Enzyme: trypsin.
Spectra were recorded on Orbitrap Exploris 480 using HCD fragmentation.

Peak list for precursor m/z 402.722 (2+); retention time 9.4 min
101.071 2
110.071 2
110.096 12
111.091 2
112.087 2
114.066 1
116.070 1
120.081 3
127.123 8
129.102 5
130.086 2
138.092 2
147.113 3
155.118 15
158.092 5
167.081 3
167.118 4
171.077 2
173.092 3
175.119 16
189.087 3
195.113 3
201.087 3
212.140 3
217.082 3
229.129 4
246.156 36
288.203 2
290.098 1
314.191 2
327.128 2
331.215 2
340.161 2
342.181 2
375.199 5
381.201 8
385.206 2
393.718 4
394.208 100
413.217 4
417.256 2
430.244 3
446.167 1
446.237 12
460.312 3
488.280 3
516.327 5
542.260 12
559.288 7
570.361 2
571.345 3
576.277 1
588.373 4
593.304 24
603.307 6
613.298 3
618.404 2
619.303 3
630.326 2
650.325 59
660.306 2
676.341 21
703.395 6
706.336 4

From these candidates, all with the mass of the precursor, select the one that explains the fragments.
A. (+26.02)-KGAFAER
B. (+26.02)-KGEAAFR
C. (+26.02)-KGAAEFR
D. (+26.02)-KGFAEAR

D
The b and y ion matches total 8 for A, 6 for B, 6 for C and 11 for D.

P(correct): 0.90
What each peak is:
ion	m/z
immonium R-NH3	112.087
immonium F	120.081
a1	127.123
b1	155.118
y1-NH3	158.092
internal AE-CO	173.092
y1	175.119
b2-NH3	195.113
internal AE	201.087
b2	212.140
y2-NH3	229.129
y2	246.156
a3	331.215
b3-NH3	342.181
y3	375.199
parent-H2O^2+	393.718
parent-NH3^2+	394.208
b4-NH3	413.217
b4	430.244
y4	446.237
b5-NH3	542.260
b5	559.288
y5-NH3	576.277
y5	593.304
b6-NH3	613.298
b6	630.326
y6	650.325